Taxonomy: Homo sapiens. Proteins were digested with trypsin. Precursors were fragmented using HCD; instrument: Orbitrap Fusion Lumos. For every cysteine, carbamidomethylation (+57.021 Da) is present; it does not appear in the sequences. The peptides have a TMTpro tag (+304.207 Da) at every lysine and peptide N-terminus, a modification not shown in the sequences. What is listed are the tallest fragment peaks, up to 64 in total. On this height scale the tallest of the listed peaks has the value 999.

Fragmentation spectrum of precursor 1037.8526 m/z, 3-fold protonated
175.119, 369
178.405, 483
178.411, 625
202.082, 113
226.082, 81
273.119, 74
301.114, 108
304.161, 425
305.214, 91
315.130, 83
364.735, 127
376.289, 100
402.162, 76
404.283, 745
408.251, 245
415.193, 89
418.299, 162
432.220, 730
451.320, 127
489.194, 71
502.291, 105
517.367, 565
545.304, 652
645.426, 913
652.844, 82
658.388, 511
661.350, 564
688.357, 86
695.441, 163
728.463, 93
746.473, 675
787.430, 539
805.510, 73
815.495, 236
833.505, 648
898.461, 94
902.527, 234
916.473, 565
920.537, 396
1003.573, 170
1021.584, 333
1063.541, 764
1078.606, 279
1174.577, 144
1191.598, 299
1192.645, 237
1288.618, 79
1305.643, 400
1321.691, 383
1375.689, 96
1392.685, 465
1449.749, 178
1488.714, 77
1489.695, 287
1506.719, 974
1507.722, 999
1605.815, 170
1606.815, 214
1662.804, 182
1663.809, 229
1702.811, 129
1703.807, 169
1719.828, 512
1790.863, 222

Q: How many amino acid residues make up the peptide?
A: A total of 26 residues.

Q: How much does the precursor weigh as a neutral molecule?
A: 3110.536 Da, where the mass equals 3 times (m/z − 1.00728).

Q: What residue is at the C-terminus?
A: Arginine, written R.

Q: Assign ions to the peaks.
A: 175.119: y1; 304.161: y2; 432.220: y3; 545.304: y4; 658.388: y5; 787.430: y6; 916.473: y7; 1063.541: y8; 1191.598: y9; 1305.643: y10; 1392.685: y11; 1506.719: y12; 1662.804: y14; 1719.828: y15; 1790.863: y16; 404.283: b1; 517.367: b2; 645.426: b3; 746.473: b4; 833.505: b5; 920.537: b6; 1021.584: b7; 1078.606: b8; 1192.645: b9; 1321.691: b10; 1449.749: b12; 415.193: y3-NH3; 898.461: y7-H2O; 1174.577: y9-NH3; 1288.618: y10-NH3; 1488.714: y12-H2O; 1489.695: y12-NH3; 1702.811: y15-NH3; 728.463: b4-H2O; 815.495: b5-H2O; 902.527: b6-H2O; 1003.573: b7-H2O; 376.289: a1; 805.510: a5; 202.082: int NS; 273.119: int TGN; 301.114: int GNE; 315.130: int NEA; 402.162: int TGNE; 305.214: intact tag; 1507.722: y12 M+1; 1663.809: y14 M+1; 1703.807: y15-NH3 M+1

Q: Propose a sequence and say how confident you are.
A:
1. VLQTSSTGNEAGGVNSNQFEELLQER (prob. 0.99)

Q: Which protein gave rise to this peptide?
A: Thyroid receptor-interacting protein 11 (TRIP11, Q15643), residues 1186 to 1211.

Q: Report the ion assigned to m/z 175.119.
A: That peak, m/z 175.119, is y1: the last residue (R), charge 1+.

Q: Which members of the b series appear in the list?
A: b1, b2, b3, b4, b5, b6, b7, b8, b9, b10 and b12.